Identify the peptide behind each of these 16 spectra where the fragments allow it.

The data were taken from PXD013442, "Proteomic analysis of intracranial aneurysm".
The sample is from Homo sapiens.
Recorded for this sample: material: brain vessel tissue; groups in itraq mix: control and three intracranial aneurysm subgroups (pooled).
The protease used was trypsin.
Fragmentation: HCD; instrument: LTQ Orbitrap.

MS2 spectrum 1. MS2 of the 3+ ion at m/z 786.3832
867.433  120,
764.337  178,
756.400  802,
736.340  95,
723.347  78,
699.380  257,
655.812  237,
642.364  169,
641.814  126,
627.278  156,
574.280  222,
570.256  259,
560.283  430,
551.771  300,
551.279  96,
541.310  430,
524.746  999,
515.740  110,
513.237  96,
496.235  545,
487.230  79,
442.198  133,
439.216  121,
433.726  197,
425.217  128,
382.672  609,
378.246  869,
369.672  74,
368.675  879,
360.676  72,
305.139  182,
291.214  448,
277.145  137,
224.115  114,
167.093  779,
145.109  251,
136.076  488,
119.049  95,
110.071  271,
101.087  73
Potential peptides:
1) (+144.10)-C(+57.02)HAGH(+57.02)LNGVYYQGGTYSK(+144.10): 65%
2) (+144.10)-C(+57.02)H(+57.02)AGHLNGVYYQGGTYSK(+144.10): 5%
Too few site-determining ions to place the modification firmly.
Fragment matches for the leading candidate: 524.746 (b8^2), 378.246 (y2), 756.400 (y6), 382.672 (b5^2), 496.235 (b7^2), 136.076 (immonium Y), 291.214 (y1), 541.310 (y3), 110.071 (immonium H), 570.256 (b4), 699.380 (y5), 145.109 (cleaved tag), 655.812 (b10^2), 574.280 (b9^2), 433.726 (y7-18^2), 305.139 (b1), 764.337 (b5), 642.364 (y4), 277.145 (a1), 442.198 (b2), 439.216 (b6^2), 867.433 (y7-17), 515.740 (b8-18^2), 513.237 (b3), 736.340 (a5), 487.230 (b7-18^2)

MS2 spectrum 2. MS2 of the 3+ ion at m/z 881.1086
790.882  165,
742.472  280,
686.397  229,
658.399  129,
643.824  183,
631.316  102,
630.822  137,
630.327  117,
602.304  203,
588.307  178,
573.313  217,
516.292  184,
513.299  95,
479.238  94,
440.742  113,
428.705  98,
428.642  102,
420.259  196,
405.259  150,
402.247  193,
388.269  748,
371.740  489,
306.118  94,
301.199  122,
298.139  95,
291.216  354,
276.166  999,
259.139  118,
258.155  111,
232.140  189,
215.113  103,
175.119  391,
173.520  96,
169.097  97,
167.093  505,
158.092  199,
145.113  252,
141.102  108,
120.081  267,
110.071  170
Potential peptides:
1) (+144.10)-VSGQGLH(+57.02)EGHTFEPAEFIIDTR: 35%
Fragment matches: 276.166 (y2), 175.119 (y1), 120.081 (immonium F), 686.397 (b6), 573.313 (b5), 602.304 (b10^2), 158.092 (y1-17), 516.292 (b4), 643.824 (b11-18^2), 110.071 (immonium H), 790.882 (b13^2), 658.399 (a6), 259.139 (y2-17), 440.742 (b7^2), 258.155 (y2-18), 141.102 (internal PA-28), 169.097 (internal PA), 298.139 (internal EPA)

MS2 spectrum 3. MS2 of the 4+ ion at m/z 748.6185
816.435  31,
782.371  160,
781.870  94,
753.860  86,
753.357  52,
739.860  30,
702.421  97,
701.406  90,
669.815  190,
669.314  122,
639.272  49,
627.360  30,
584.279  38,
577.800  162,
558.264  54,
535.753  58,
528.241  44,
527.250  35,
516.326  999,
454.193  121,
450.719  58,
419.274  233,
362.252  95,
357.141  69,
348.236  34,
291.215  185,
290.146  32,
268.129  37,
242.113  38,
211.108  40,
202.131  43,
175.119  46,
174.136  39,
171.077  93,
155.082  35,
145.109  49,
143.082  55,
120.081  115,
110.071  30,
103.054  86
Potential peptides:
1) (+144.10)-GAP(+15.99)GDRGEP(+15.99)GPP(+15.99)GPAGFAGPP(+15.99)GADGQPGAK(+144.10): 65%
Fragment matches: 516.326 (y4), 419.274 (y3), 669.815 (b13^2 13C), 291.215 (y1), 577.800 (y11^2), 782.371 (b16^2 13C), 669.314 (b13^2), 454.193 (internal PP(+15.99)GAD), 120.081 (immonium F), 362.252 (y2), 781.870 (b16^2), 171.077 (internal P(+15.99)G), 701.406 (y6), 753.860 (b15^2 13C), 357.141 (internal AP(+15.99)GD), 450.719 (b8^2), 535.753 (b10^2), 143.082 (internal P(+15.99)G-28), 558.264 (b5), 753.357 (b15^2), 145.109 (cleaved tag), 202.131 (b1), 211.108 (internal PP(+15.99)), 174.136 (a1), 584.279 (b11^2), 242.113 (internal AP(+15.99)G), 268.129 (internal P(+15.99)GP), 155.082 (internal GP), 816.435 (y7), 627.360 (y5-17)

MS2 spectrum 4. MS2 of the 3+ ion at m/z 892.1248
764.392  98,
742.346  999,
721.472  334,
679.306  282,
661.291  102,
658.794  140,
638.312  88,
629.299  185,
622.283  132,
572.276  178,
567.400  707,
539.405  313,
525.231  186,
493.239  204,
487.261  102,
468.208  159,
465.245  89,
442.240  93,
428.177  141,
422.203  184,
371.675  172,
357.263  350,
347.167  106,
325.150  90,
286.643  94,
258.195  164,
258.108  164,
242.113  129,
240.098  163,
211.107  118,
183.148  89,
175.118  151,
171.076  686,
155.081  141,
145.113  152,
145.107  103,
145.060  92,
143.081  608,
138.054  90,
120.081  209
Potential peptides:
1) (+144.10)-IVPLPGPP(+15.99)GAEGLP(+15.99)GSP(+15.99)GFP(+15.99)GPQGDR: 35%
Fragment matches: 742.346 (y7), 567.400 (b4), 171.076 (internal P(+15.99)G), 143.081 (internal P(+15.99)G-28), 357.263 (b2), 721.472 (b6), 539.405 (a4), 120.081 (immonium F), 493.239 (internal PGPP(+15.99)GA), 525.231 (internal PP(+15.99)GAEG), 629.299 (y6), 422.203 (internal PGPP(+15.99)G), 572.276 (y5), 371.675 (y7^2), 258.195 (b1), 258.108 (internal GAE), 240.098 (internal GAE-18), 468.208 (internal PP(+15.99)GAE), 175.118 (y1), 428.177 (internal P(+15.99)GAEG), 155.081 (internal PG), 658.794 (y13^2), 242.113 (internal P(+15.99)GA), 211.107 (internal PP(+15.99)), 347.167 (y3), 286.643 (y5^2), 145.060 (internal GS), 325.150 (internal GPP(+15.99)G)

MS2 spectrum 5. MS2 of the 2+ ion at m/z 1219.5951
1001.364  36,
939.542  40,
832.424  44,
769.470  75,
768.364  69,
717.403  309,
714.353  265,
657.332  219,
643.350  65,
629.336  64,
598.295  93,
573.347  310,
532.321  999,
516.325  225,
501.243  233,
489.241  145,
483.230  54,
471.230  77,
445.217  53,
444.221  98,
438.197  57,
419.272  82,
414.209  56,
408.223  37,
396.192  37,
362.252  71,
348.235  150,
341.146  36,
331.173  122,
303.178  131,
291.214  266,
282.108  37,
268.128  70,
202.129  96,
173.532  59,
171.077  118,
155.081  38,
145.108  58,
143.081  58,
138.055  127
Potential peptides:
1) (+144.10)-GEP(+15.99)GPP(+15.99)GPAGFAGPP(+15.99)GADGQP(+15.99)GAK(+144.10): 65%
Fragment matches: 532.321 (y4), 717.403 (y6), 291.214 (y1), 714.353 (y14-18^2), 501.243 (b4), 303.178 (a2), 331.173 (b2), 171.077 (internal P(+15.99)G), 444.221 (b3), 202.129 (b1), 598.295 (b5), 419.272 (y3), 362.252 (y2), 268.128 (internal P(+15.99)GP), 768.364 (b7), 643.350 (y5-17), 143.081 (internal P(+15.99)G-28), 145.108 (cleaved tag), 438.197 (internal P(+15.99)GPP(+15.99)G), 483.230 (b4-18), 832.424 (y7), 155.081 (internal GP)

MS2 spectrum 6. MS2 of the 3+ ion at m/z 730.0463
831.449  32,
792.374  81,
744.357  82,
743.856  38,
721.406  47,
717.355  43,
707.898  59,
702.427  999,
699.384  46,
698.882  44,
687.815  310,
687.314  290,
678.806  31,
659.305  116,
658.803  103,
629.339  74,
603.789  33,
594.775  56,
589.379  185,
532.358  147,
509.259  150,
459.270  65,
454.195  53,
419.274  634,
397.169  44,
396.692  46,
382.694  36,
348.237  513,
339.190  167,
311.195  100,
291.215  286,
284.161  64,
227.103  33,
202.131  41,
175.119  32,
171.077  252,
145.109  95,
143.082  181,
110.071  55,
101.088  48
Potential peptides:
1) (+144.10)-GHP(+15.99)GP(+15.99)P(+15.99)GPP(+15.99)GEQGLP(+15.99)GLAGK(+144.10): 70%
Fragment matches: 702.427 (y6), 419.274 (y3), 348.237 (y2), 687.815 (b13^2 13C), 687.314 (b13^2), 291.215 (y1), 171.077 (internal P(+15.99)G), 589.379 (y5), 143.082 (internal P(+15.99)G-28), 339.190 (b2), 509.259 (b4), 532.358 (y4), 659.305 (b12^2 13C), 658.803 (b12^2), 311.195 (a2), 145.109 (cleaved tag), 792.374 (b7), 284.161 (internal GLP(+15.99)), 594.775 (b11^2), 110.071 (immonium H), 454.195 (internal P(+15.99)GP(+15.99)P(+15.99)G), 396.692 (b7^2), 699.384 (y13^2 13C), 397.169 (internal P(+15.99)GP(+15.99)P(+15.99)), 698.882 (y13^2), 202.131 (b1), 743.856 (b14^2), 227.103 (internal P(+15.99)P(+15.99)), 678.806 (b13-17^2)

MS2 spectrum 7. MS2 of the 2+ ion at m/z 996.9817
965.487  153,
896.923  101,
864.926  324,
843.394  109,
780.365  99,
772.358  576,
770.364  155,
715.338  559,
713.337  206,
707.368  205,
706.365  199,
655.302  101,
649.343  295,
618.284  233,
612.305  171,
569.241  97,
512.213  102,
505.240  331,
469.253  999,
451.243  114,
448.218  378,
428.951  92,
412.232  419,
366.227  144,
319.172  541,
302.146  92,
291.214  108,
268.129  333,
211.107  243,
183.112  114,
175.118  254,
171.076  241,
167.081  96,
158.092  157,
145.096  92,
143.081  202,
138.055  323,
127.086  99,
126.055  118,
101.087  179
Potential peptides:
1) (+144.10)-GPP(+15.99)GPM(+15.99)GPP(+15.99)GLAGPP(+15.99)GESGR: 35%
2) (+144.10)-GPP(+15.99)GP(+15.99)MGPP(+15.99)GLAGPP(+15.99)GESGR: 30%
Too few site-determining ions to place the modification firmly.
Fragment matches for the leading candidate: 469.253 (b4), 772.358 (y8), 715.338 (y7), 319.172 (y3), 412.232 (b3), 448.218 (y4), 268.129 (internal PP(+15.99)G), 505.240 (y5), 649.343 (b6-64), 175.118 (y1), 211.107 (internal PP(+15.99)), 171.076 (internal P(+15.99)G), 618.284 (y6), 713.337 (b6), 143.081 (internal P(+15.99)G-28), 706.365 (b7-64), 612.305 (y13^2), 158.092 (y1-17), 770.364 (b7), 451.243 (b4-18), 183.112 (internal PP(+15.99)-28), 843.394 (y9), 569.241 (internal PP(+15.99)GPM(+15.99)G), 302.146 (y3-17)

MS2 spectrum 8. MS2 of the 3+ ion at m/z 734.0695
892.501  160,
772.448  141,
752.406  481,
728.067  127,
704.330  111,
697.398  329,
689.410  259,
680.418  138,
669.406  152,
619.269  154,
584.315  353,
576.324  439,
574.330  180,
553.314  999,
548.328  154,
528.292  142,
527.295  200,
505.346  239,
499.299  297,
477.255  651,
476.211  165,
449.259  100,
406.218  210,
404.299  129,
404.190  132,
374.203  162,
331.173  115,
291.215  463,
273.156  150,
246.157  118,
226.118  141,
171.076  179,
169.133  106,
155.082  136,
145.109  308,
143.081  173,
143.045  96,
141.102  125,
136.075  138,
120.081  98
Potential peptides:
1) (+144.10)-EGPVGLP(+15.99)GIDGRPGPIGPAGAR: 35%
Fragment matches: 553.314 (y12^2), 752.406 (y16^2), 584.315 (b5), 697.398 (b6), 145.109 (cleaved tag), 499.299 (a4), 527.295 (b4), 892.501 (y10), 669.406 (a6), 528.292 (y6), 226.118 (internal GPA), 728.067 (p-18^3), 246.157 (y2), 331.173 (b2)

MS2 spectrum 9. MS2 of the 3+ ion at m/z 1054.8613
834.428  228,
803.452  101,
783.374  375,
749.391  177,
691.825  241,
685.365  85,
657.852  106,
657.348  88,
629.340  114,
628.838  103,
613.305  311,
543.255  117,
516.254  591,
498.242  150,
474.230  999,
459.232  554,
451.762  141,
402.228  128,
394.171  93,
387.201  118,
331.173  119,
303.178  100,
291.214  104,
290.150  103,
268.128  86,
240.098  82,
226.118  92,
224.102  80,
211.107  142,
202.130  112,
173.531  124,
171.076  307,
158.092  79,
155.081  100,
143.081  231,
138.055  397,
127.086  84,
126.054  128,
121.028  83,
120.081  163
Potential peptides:
1) (+144.10)-GEQGPP(+15.99)GPP(+15.99)GFQGLP(+15.99)GPSGPAGEVGK(+144.10)P(+15.99)GER: 35%
Fragment matches: 474.230 (y4), 516.254 (b4), 459.232 (b3), 783.374 (b7), 613.305 (b5), 171.076 (internal P(+15.99)G), 143.081 (internal P(+15.99)G-28), 834.428 (y16^2), 749.391 (y14^2), 120.081 (immonium F), 498.242 (b4-18), 211.107 (internal PP(+15.99)), 451.762 (y7^2), 402.228 (y6^2), 331.173 (b2), 543.255 (internal PP(+15.99)GFQ), 629.340 (y11^2 13C), 202.130 (b1), 657.852 (y12^2 13C), 628.838 (y11^2), 803.452 (y6), 303.178 (a2), 155.081 (internal GP), 226.118 (internal GPA), 657.348 (y12^2), 268.128 (internal GPP(+15.99)), 127.086 (internal GP-28), 158.092 (y1-17)

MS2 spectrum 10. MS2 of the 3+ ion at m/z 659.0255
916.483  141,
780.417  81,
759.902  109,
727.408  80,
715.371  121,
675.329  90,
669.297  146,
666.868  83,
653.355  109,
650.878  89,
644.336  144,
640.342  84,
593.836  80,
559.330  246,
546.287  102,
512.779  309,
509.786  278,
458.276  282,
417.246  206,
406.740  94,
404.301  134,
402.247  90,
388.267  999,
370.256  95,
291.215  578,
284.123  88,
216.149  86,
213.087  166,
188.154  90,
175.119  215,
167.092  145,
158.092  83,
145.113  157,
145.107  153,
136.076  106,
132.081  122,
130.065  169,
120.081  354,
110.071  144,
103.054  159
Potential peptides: no peptide assigned

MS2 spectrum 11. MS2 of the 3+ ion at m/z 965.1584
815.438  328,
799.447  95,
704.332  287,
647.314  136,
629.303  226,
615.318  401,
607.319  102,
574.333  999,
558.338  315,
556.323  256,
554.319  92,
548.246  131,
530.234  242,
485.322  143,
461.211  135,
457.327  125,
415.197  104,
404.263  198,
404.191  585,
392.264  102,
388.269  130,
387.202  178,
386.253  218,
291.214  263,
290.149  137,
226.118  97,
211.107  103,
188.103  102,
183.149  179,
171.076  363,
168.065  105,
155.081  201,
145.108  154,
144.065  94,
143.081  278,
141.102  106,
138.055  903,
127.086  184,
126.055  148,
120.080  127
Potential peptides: not identified

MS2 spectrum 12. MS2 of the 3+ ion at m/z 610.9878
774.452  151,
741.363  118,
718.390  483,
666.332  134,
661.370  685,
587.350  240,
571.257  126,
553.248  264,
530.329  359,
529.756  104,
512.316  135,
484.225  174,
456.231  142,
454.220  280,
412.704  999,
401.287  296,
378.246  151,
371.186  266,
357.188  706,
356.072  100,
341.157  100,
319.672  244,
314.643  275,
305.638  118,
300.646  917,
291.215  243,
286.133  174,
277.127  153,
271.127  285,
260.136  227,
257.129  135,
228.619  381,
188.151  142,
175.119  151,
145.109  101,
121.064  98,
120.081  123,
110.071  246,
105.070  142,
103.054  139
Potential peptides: unassigned

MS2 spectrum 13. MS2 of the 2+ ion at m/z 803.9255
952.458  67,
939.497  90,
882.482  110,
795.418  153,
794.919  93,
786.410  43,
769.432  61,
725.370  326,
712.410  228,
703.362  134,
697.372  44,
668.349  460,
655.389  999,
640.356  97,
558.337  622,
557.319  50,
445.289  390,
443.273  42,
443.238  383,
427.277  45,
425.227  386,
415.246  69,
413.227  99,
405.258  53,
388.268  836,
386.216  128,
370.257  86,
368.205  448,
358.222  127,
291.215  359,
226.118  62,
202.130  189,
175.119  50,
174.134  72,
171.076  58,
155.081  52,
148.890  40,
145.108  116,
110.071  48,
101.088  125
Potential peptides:
1) (+144.10)-GPSGPQGP(+15.99)GGPP(+15.99)GPK(+144.10): 75%
Fragment matches: 655.389 (y5), 388.268 (y2), 558.337 (y4), 668.349 (b6), 368.205 (b3-18), 445.289 (y3), 425.227 (b4-18), 443.238 (b4), 291.215 (y1), 725.370 (b7), 712.410 (y6), 202.130 (b1), 795.418 (p-17^2), 703.362 (y14^2), 386.216 (b3), 358.222 (a3), 145.108 (cleaved tag), 882.482 (y8), 640.356 (a6), 794.919 (p-18^2), 939.497 (y9), 370.257 (y2-18), 174.134 (a1), 415.246 (a4), 952.458 (b10), 226.118 (internal PQ), 769.432 (y7), 171.076 (internal GP(+15.99)), 155.081 (internal GP), 427.277 (y3-18), 697.372 (a7)

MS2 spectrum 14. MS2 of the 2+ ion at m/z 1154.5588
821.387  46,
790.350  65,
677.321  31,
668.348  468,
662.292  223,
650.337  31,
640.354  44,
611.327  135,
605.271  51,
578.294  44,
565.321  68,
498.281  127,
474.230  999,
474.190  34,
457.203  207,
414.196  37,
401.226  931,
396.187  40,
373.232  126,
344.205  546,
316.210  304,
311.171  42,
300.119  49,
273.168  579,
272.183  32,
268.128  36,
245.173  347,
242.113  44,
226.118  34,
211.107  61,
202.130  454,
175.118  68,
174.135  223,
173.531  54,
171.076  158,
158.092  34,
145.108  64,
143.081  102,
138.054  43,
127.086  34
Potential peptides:
1) (+144.10)-GAAGPP(+15.99)GPP(+15.99)GAAGTP(+15.99)GLQGMP(+15.99)GER: 65%
Fragment matches: 474.230 (y4), 401.226 (b4), 273.168 (b2), 344.205 (b3), 668.348 (b7), 202.130 (b1), 245.173 (a2), 316.210 (a3), 662.292 (y6), 174.135 (a1), 457.203 (y4-17), 171.076 (internal P(+15.99)G), 611.327 (b6), 498.281 (b5), 373.232 (a4), 143.081 (internal AA), 175.118 (y1), 790.350 (y7), 145.108 (cleaved tag), 211.107 (internal PP(+15.99)), 605.271 (y5), 300.119 (internal P(+15.99)GE), 242.113 (internal P(+15.99)GA), 640.354 (a7), 268.128 (internal GPP(+15.99)), 158.092 (y1-17), 226.118 (internal AGP), 650.337 (b7-18)

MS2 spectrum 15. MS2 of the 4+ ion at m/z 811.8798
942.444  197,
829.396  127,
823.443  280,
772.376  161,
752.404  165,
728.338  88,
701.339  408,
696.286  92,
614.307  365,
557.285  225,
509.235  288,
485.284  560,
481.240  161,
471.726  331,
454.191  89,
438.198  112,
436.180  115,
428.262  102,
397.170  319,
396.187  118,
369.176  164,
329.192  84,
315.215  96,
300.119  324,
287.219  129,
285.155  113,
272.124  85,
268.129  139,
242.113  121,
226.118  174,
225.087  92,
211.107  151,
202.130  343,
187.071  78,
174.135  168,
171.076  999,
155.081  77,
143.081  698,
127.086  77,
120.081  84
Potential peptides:
1) (+144.10)-GLP(+15.99)GPP(+15.99)GAPGPQGFQGP(+15.99)P(+15.99)GEP(+15.99)GEP(+15.99)GASGPMGPR: 15%
2) (+144.10)-GLP(+15.99)GP(+15.99)PGAP(+15.99)GPQGFQGPP(+15.99)GEP(+15.99)GEP(+15.99)GASGPMGPR: 15%
Too few site-determining ions to place the modification firmly.
Fragment matches for the leading candidate: 171.076 (internal P(+15.99)G), 143.081 (internal P(+15.99)G-28), 485.284 (b4), 701.339 (y7), 614.307 (y6), 202.130 (b1), 471.726 (y10^2), 300.119 (internal P(+15.99)GE), 509.235 (internal P(+15.99)GPP(+15.99)GA), 823.443 (b8), 557.285 (y5), 942.444 (y10), 226.118 (internal PQ), 174.135 (a1), 752.404 (b7), 772.376 (y8), 211.107 (internal PP(+15.99)), 268.129 (internal P(+15.99)GP), 287.219 (a2), 829.396 (y9), 242.113 (internal P(+15.99)GA), 396.187 (internal P(+15.99)GAPG), 438.198 (internal P(+15.99)GPP(+15.99)G), 428.262 (b3), 315.215 (b2), 120.081 (immonium F), 329.192 (y3), 187.071 (internal GE), 155.081 (internal GP), 127.086 (internal GP-28)

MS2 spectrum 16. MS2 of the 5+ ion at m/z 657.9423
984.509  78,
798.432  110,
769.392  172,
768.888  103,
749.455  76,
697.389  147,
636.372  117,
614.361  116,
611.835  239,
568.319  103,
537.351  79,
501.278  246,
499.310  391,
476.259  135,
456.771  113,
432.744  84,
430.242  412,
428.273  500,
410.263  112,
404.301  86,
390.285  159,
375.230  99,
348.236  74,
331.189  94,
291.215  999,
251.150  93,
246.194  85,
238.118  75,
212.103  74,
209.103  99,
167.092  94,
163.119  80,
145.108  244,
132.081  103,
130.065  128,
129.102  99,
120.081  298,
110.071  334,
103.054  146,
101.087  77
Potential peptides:
1) (+144.10)-VADALTN(+0.98)AVAHVDDMPNALSALSDLHAHK(+144.10): 40%
2) (+144.10)-VADALTNAVAHVDDMPN(+0.98)ALSALSDLHAHK(+144.10): 20%
3) (+144.10)-VADALTNAVAHVDDMPNALSALSDLHAHK(+144.10) via the M+1 peak: 20%
From protein: Hemoglobin subunit alpha (HBA1, P69905) | Taxon: Homo sapiens
Fragment matches for the leading candidate: 291.215 (y1), 428.273 (y2), 430.242 (b3), 499.310 (y3), 110.071 (immonium H), 501.278 (b4), 145.108 (cleaved tag), 611.835 (y10^2), 476.259 (y7^2), 636.372 (y4), 614.361 (b5), 410.263 (y2-18), 568.319 (y9^2), 375.230 (y5^2), 209.103 (internal AH), 251.150 (internal LH), 432.744 (y6^2), 749.455 (y5), 212.103 (internal PN)